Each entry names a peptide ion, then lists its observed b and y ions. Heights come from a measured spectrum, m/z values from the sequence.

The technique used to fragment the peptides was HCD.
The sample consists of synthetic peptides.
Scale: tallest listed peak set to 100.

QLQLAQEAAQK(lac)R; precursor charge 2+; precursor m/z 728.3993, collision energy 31
[175.119,34] "y(1)", [242.150,42] "b(2)", [370.208,48] "b(3)", [375.235,14] "y(2)", [451.738,1] "y(7)^2", [483.293,9] "b(4)"
[503.294,19] "y(3)", [543.799,1] "y(9)^2", [554.330,5] "b(5)", [574.331,32] "y(4)", [607.828,1] "y(10)^2", [645.368,42] "y(5)"
[664.370,6] "y(11)^2", [682.388,2] "b(6)", [774.410,54] "y(6)", [811.431,4] "b(7)", [882.468,1] "b(8)", [902.469,74] "y(7)"
[953.505,2] "b(9)", [973.506,100] "y(8)", [1086.590,63] "y(9)", [1214.649,39] "y(10)", [1281.680,1] "b(11)", [1327.733,1] "y(11)"

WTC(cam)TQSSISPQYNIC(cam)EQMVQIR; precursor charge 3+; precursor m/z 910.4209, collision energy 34
[175.119,46] "y(1)", [288.134,11] "b(2)", [288.203,13] "y(2)", [416.262,24] "y(3)", [515.330,16] "y(4)", [646.370,11] "y(5)"
[774.429,7] "y(6)", [839.906,5] "y(13)^2", [903.472,23] "y(7)", [1063.502,100] "y(8)", [1141.549,9] "y(19)^2", [1176.586,41] "y(9)"
[1290.629,15] "y(10)", [1453.693,15] "y(11)"

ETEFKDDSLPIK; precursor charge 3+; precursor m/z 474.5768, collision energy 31
[147.113,64] "y(1)", [179.128,19] "y(3)^2", [231.098,11] "b(2)", [260.197,16] "y(2)", [318.155,2] "b(5)^2", [357.250,100] "y(3)"
[458.261,15] "y(8)^2", [470.334,5] "y(4)", [531.795,22] "y(9)^2", [557.366,10] "y(5)", [596.316,9] "y(10)^2", [635.304,2] "b(5)"
[646.840,4] "y(11)^2", [672.393,5] "y(6)", [787.420,21] "y(7)", [915.515,3] "y(8)", [1062.583,1] "y(9)"

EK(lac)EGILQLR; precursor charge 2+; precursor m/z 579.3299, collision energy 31
[175.119,48] "y(1)", [265.176,1] "y(4)^2", [288.203,38] "y(2)", [330.166,31] "b(2)", [416.262,31] "y(3)", [459.209,11] "b(3)"
[514.809,5] "y(8)^2", [529.346,72] "y(4)", [629.314,4] "b(5)", [642.430,11] "y(5)", [699.451,78] "y(6)", [742.398,6] "b(6)"
[828.494,100] "y(7)", [1028.610,2] "y(8)"

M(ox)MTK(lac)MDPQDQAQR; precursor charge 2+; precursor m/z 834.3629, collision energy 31
[175.119,20] "y(1)", [279.083,34] "b(2)", [303.178,6] "y(2)", [374.215,13] "y(3)", [380.131,12] "b(3)", [502.273,20] "y(4)"
[580.247,7] "b(4)", [617.300,2] "y(5)", [695.325,1] "y(11)^2", [745.359,3] "y(6)", [760.845,2] "y(12)^2", [826.314,2] "b(6)"
[842.411,100] "y(7)", [923.367,1] "b(7)", [957.438,23] "y(8)", [1088.479,24] "y(9)", [1288.595,7] "y(10)", [1389.643,10] "y(11)"

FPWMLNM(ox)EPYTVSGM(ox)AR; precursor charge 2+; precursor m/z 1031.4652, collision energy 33
[175.119,56] "y(1)", [245.128,81] "b(2)", [431.208,83] "b(3)", [537.245,29] "y(5)", [562.248,27] "b(4)", [997.477,100] "y(9)"

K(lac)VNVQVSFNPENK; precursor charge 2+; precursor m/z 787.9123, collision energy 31
[147.113,100] "y(1)", [261.156,2] "y(2)", [300.192,6] "b(2)", [414.235,12] "b(3)", [487.251,10] "y(4)", [513.303,7] "b(4)"
[581.299,3] "y(10)^2", [601.294,2] "y(5)", [638.320,2] "y(11)^2", [641.362,1] "b(5)", [714.859,1] "b(12)^2", [740.430,1] "b(6)"
[748.362,2] "y(6)", [827.462,1] "b(7)", [835.394,8] "y(7)", [934.463,2] "y(8)", [1062.521,9] "y(9)", [1161.590,3] "y(10)"
[1275.633,6] "y(11)", [1374.701,3] "y(12)"

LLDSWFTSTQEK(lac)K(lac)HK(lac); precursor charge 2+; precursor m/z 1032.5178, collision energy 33
[110.071,40] "imm. H", [227.175,42] "b(2)", [342.202,50] "b(3)", [356.193,100] "y(2)", [556.309,63] "y(3)", [1114.574,53] "y(7)"
[1201.606,52] "y(8)", [1302.654,78] "y(9)"